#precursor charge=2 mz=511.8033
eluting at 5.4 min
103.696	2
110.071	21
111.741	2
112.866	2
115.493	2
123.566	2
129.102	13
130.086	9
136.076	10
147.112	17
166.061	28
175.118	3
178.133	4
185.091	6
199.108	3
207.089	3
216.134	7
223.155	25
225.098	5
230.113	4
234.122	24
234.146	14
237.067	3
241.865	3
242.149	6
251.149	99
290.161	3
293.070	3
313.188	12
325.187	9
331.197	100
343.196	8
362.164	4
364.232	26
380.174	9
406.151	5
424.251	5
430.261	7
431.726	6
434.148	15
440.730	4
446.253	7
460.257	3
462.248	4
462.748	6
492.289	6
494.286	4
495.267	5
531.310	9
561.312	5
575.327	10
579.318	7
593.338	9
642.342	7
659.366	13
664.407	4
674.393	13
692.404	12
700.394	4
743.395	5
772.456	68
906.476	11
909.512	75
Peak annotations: 110.071 [imm(H)]; 129.102 [y1-H2O]; 130.086 [y1-NH3]; 147.112 [y1]; 185.091 [int. PS]; 216.134 [y2-H2O]; 223.155 [a2]; 230.113 [int. QT]; 234.146 [y2]; 242.149 [int. LQ]; 251.149 [b2]; 313.188 [y3-H2O]; 325.187 [int. LQT-H2O]; 331.197 [y3]; 343.196 [int. LQT]; 364.232 [b3]; 430.261 [y4]; 446.253 [y8-H2O²⁺]; 492.289 [b4]; 531.310 [y5]; 575.327 [b5-H2O]; 593.338 [b5]; 642.342 [y6-NH3]; 659.366 [y6]; 664.407 [a6]; 674.393 [b6-H2O]; 692.404 [b6]; 772.456 [y7]; 909.512 [y8]
Best match: LHLQTVPSK
Confidence: 99%
Mods: none
Formula: C46H79N13O13
Theoretical neutral mass: 1021.5920 Da
Backbone bonds with an ion: 8 of 8
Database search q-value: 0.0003
Observed mass: 1021.592 Da
Residues the ladder does not order: none

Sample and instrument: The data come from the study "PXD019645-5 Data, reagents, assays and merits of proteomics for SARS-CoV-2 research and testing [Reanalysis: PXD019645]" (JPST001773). Proteolysis: trypsin. The instrument was Orbitrap Fusion Lumos.